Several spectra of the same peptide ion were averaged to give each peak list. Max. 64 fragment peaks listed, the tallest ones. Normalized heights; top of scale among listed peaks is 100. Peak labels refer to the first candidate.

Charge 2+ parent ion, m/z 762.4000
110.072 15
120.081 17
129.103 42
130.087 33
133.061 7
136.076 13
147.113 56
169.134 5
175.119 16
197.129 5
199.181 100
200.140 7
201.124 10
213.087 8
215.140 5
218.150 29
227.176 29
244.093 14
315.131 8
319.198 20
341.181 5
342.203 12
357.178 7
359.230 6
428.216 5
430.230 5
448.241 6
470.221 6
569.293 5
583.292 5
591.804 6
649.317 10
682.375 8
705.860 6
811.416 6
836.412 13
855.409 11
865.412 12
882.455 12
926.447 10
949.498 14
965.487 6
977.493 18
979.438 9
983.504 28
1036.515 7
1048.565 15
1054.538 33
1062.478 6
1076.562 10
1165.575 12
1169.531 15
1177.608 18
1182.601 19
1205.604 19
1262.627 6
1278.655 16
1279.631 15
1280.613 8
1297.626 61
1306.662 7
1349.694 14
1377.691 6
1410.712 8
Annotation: y1-H2O = 129.103; y1-NH3 = 130.087; y1 = 147.113; a2 = 199.181; y2-H2O = 200.140; y2-NH3 = 201.124; y2 = 218.150; b2 = 227.176; int DQ = 244.093; int DQA = 315.131; y3 = 319.198; b3 = 342.203; int IDQ = 357.178; int IDQA = 428.216; y4-H2O = 430.230; y4 = 448.241; y11-NH3^2 = 583.292; y11^2 = 591.804; y12^2 = 649.317; y13^2 = 705.860; y7 = 811.416; y8 = 882.455; a9 = 949.498; y9-H2O = 965.487; b9 = 977.493; y9 = 983.504; a10 = 1048.565; y10 = 1054.538; b10 = 1076.562; y11-NH3 = 1165.575; a11 = 1177.608; y11 = 1182.601; b11 = 1205.604; a12 = 1278.655; y12 = 1297.626; b12 = 1306.662; a13 = 1349.694; b13 = 1377.691; y13 = 1410.712
Suggested sequence: LIDQATAEIVETAK with a sodium ion in place of a proton (+21.982 Da); the site is not settled (99%)
Protein: Small ribosomal subunit protein uS10 (rpsJ, P0A7R5)

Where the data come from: The sample comes from Escherichia coli. Fragmentation used: HCD.